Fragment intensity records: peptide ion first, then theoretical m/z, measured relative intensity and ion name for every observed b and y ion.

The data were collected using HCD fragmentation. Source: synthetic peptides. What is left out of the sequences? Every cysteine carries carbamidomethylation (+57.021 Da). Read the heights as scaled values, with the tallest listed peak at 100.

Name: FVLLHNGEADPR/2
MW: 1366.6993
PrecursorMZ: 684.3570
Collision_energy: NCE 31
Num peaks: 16
175.119 5 y1
247.144 9 b2
272.172 100 y2
360.228 7 b3
448.204 2 y8 2+
561.289 2 y10 2+
610.371 4 b5
644.300 2 y6
724.414 3 b6
758.343 4 y7
895.402 7 y8
910.478 2 b8
981.515 2 b9
1008.486 3 y9
1096.542 26 b10
1121.570 2 y10

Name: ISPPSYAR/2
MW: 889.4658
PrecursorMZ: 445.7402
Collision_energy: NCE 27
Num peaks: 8
201.123 6 b2
297.156 11 y5 2+
345.682 100 y6 2+
389.198 2 y7 2+
496.251 3 y4
593.304 26 y5
690.357 21 y6
777.389 4 y7

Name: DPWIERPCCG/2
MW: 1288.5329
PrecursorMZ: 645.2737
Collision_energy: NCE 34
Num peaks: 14
213.087 38 b2
236.070 10 y2
396.101 6 y3
399.166 48 b3
493.153 25 y4
512.250 4 b4
587.760 8 y9 2+
641.293 2 b5
649.254 27 y5
778.297 100 y6
797.394 4 b6
891.381 98 y7
1054.477 1 b8
1077.460 48 y8

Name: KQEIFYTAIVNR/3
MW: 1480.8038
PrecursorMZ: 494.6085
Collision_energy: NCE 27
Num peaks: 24
175.119 7 y1
251.161 10 y4 2+
257.161 2 b2
286.679 4 y5 2+
289.162 17 y2
323.682 2 b5 2+
337.203 8 y6 2+
386.203 3 b3
388.230 100 y3
405.213 2 b6 2+
418.735 1 y7 2+
455.737 11 b7 2+
491.256 1 b8 2+
499.287 22 b4
501.314 100 y4
572.352 83 y5
646.356 61 b5
673.399 50 y6
809.419 30 b6
836.462 8 y7
910.467 10 b7
981.504 18 b8
983.531 2 y8
1094.588 2 b9

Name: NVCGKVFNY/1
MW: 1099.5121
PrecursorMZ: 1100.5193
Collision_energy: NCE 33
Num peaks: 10
214.119 17 b2
374.149 45 b3
431.171 15 b4
559.266 33 b5
658.334 100 b6
670.356 10 y5
727.377 14 y6
805.403 36 b7
887.408 21 y7
919.445 8 b8

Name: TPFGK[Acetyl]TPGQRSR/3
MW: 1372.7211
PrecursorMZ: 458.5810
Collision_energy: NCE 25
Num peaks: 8
199.108 9 b2
346.176 2 b3
350.696 2 y6 2+
401.220 5 y7 2+
486.273 7 y8 2+
514.783 55 y9 2+
588.318 100 y10 2+
636.844 20 y11 2+

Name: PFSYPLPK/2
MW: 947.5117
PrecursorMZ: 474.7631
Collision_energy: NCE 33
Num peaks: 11
147.113 13 y1
244.166 100 y2
245.128 18 b2
332.160 14 b3
357.250 3 y3
454.302 36 y4
495.224 17 b4
592.277 6 b5
617.366 9 y5
704.398 38 y6
851.466 39 y7

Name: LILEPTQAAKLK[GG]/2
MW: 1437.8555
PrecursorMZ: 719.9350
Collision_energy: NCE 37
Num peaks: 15
227.175 100 b2
261.156 42 y1
340.259 17 b3
374.240 28 y2
437.261 3 y7 2+
469.302 6 b4
485.788 11 y8 2+
502.335 39 y3
573.372 26 y4
644.409 33 y5
772.468 10 y6
873.515 15 y7
970.568 47 y8
1099.611 5 y9
1212.695 7 y10

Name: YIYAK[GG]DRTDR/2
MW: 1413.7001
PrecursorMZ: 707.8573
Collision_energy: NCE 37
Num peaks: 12
175.119 100 y1
277.155 64 b2
391.194 21 y3
440.218 18 b3
488.252 10 y7 2+
511.255 6 b4
547.295 12 y4
569.784 31 y8 2+
626.326 21 y9 2+
868.420 11 b6
1024.521 5 b7
1240.596 45 b9

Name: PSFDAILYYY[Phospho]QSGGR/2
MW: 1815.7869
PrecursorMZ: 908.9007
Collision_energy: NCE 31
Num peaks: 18
175.119 7 y1
185.092 13 b2
289.162 2 y3
332.160 8 b3
376.194 7 y4
447.187 37 b4
504.252 5 y5
518.225 46 b5
631.309 20 b6
744.393 8 b7
747.282 19 y6
910.345 45 y7
1073.409 90 y8
1186.493 100 y9
1299.577 29 y10
1370.614 16 y11
1485.641 11 y12
1632.709 2 y13

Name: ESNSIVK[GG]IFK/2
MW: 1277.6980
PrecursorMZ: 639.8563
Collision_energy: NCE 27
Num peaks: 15
147.113 27 y1
217.082 4 b2
294.181 28 y2
331.125 4 b3
407.265 22 y3
418.157 8 b4
531.241 7 b5
531.819 6 y8 2+
575.335 9 y9 2+
649.403 49 y4
748.472 100 y5
861.556 33 y6
948.588 26 y7
1062.631 19 y8
1132.600 4 b9